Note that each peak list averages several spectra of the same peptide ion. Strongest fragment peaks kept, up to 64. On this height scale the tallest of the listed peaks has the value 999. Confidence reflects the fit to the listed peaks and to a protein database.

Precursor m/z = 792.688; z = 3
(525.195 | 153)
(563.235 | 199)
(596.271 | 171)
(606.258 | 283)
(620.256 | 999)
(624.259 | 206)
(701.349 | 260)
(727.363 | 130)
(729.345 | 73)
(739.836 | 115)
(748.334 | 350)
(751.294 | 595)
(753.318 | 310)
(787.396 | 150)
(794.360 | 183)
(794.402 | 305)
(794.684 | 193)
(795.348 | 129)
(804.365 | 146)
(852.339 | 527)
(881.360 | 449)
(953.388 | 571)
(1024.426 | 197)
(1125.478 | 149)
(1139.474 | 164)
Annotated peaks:
  563.235 y5
  620.256 y6 +G
  751.294 y7 +M
  852.339 y8 +T
  953.388 y9 +T
  1024.426 y10 +A
  748.334 y14^2
  525.195 b4
  624.259 b5 +V
  881.360 b7 +QE
  1125.478 b9 +PF
  596.271 a5
What it could be:
1. MYETVQEPFLNATTMGSEGDR, 0.99
Modifications: none; Calculated mass: 2375.0410 Da; Backbone bonds with an ion: 10 of 20

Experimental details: The sample analysed here came from Zea mays. Peptides were fragmented with CID.